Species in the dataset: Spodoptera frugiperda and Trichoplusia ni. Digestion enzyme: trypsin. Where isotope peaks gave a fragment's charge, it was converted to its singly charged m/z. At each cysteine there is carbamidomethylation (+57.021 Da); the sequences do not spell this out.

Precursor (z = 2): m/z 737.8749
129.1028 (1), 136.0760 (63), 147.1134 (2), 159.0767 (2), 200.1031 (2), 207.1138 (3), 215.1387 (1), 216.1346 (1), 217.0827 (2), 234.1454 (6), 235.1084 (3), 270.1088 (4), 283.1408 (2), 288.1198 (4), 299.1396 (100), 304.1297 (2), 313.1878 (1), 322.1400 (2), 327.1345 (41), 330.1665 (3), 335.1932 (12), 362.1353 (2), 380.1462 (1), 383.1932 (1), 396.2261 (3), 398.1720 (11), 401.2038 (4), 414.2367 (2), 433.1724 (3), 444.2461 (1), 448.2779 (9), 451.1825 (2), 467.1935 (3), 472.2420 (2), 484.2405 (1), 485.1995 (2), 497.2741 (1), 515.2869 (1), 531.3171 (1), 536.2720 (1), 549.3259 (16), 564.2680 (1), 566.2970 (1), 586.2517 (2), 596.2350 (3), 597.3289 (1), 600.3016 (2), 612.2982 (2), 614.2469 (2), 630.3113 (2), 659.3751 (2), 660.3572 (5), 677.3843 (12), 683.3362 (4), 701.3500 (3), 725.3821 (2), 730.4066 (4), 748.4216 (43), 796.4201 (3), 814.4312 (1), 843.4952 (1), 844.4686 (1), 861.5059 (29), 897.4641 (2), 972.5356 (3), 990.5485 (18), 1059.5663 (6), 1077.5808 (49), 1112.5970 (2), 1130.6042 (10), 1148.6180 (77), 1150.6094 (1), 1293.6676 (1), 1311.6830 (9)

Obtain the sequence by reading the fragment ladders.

The precursor appears at m/z 737.8749 with charge 2+; its neutral mass is 1473.735 Da.

y ladder as read from the C-terminus, with water plus a proton (19.018) as the base:
y1 147.1134: +128.0956 = K
y2 234.1454: +87.0320 = S
y3 335.1932: +101.0478 = T
y4 448.2779: +113.0847 = L/I
y5 549.3259: +101.0480 = T
y6 677.3843: +128.0584 = Q
y7 748.4216: +71.0373 = A
y8 861.5059: +113.0843 = L/I
y9 990.5485: +129.0426 = E
y10 1077.5808: +87.0323 = S
y11 1148.6180: +71.0372 = A
y12 1311.6830: +163.0650 = Y
Difference between MH+ and the last y ion: 163.06 = Y

We read the b series from the N-terminus, starting from a proton (1.007):
b2 327.1345: +326.1272 = perhaps Y + Y
b3 398.1720: +71.0375 = A
b4 485.1995: +87.0275 = S
b5 614.2469: +129.0474 = E

Peptide: YYASEIAQTLTSK | calculated mass: 1473.735 Da. The ladders do not distinguish L from I.

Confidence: 0.99
Peaks accounted for: 299.1396 a2 | 1148.6180 y11 | 136.0760 imm. Y | 1077.5808 y10 | 748.4216 y7 | 327.1345 b2 | 861.5059 y8 | 990.5485 y9 | 549.3259 y5 | 335.1932 y3 | 677.3843 y6 | 398.1720 b3 | 1130.6042 y11-H2O | 1311.6830 y12 | 448.2779 y4 | 1059.5663 y10-H2O | 234.1454 y2 | 660.3572 y6-NH3 | 288.1198 int(ASE) | 270.1088 int(ASE-H2O) | 401.2038 int(ASEI) | 730.4066 y7-H2O | 972.5356 y9-H2O | 235.1084 int(YA) | 207.1138 int(YA-CO) | 596.2350 b5-H2O | 330.1665 int(SEI) | 467.1935 b4-H2O | 217.0827 int(SE) | 659.3751 y6-H2O | 451.1825 int(YASE) | 322.1400 int(YAS) | 147.1134 y1 | 414.2367 int(IAQT) | 586.2517 a5 | 304.1297 int(YAS-H2O) | 614.2469 b5 | 485.1995 b4 | 200.1031 int(AQ) | 159.0767 int(AS) | 843.4952 y8-H2O | 215.1387 int(TL) | 531.3171 y5-H2O | 1293.6676 y12-H2O | 566.2970 y11-NH3^2+ | 129.1028 y1-H2O | 444.2461 int(QTLT) | 313.1878 int(IAQ) | 216.1346 y2-H2O